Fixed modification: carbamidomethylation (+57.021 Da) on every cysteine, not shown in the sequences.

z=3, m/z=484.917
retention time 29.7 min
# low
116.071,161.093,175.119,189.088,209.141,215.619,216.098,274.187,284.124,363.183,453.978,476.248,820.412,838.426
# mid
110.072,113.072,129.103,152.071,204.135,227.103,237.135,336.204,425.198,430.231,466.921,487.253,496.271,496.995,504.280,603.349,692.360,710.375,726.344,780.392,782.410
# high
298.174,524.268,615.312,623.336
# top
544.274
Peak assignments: 204.135 (y2 +GK) | 430.231 (y4 +PE) | 215.619 (y4 2+) | 487.253 (y5 +G) | 544.274 (y6 +G) | 615.312 (y7 +A) | 425.198 (b4) | 524.268 (b5 +V) | 623.336 (b6 +V) | 838.426 (b8 +SQ) | 129.103 (y1-H2O) | 726.344 (y8-NH3) | 363.183 (y8-H2O 2+) | 692.360 (b7-H2O) | 820.412 (b8-H2O) | 496.271 (a5) | 209.141 (int. VH-CO) | 216.098 (int. SQ) | 227.103 (int. PE) | 237.135 (int. VH) | 284.124 (int. GPE) | 336.204 (int. VHV) | 110.072 (imm. H)
Proposed peptide: GMVHVVSQAGGPEGK
Est. probability: 0.99
Alternative assignments: none in contention
Molecular formula: C61H101N19O20S
Backbone bonds with an ion: 8 of 14
Species: Homo sapiens
Observed mass: 1451.729 Da

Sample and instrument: Sample species: Homo sapiens. The fragments were produced by HCD.